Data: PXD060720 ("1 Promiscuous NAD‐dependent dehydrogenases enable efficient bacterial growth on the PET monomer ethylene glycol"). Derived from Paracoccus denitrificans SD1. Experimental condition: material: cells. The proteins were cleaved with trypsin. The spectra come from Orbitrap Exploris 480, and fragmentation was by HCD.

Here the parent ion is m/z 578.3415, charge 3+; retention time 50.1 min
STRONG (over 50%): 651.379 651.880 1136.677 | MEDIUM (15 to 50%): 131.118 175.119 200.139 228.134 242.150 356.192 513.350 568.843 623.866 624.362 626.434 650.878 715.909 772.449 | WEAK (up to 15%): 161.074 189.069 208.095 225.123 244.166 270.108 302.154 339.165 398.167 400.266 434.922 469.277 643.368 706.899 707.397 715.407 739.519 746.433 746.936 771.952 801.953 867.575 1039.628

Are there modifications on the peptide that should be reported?
No, nothing to report.

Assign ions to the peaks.
y2 244.166 | y3 400.266 | y4 513.350 | y5 626.434 | y6 739.519 | y7 867.575 | y9 1039.628 | y10 1136.677 | y10(2+) 568.843 | y13(2+) 746.433 | b2 242.150 | b3 356.192 | b4 469.277 | y11-18(2+) 623.866 | y11-17(2+) 624.362 | y14-17(2+) 801.953 | b2-17 225.123 | b3-17 339.165 | internal-NI-28 200.139 | internal-NI 228.134 | internal-PGD 270.108 | internal-QPGD 398.167 | y13(2+) 13C 746.936

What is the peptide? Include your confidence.
LQNIQPGDQIILRPK (0.99)

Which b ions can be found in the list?
b2, b3 and b4.

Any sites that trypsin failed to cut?
None were missed.

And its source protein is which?
ferredoxin--NADP(+) reductase (Pden_0658, A1AZS6), residues 95 to 109.

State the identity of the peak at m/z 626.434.
m/z 626.434 = y5; the last 5 residues (ILRPK), charge 1+.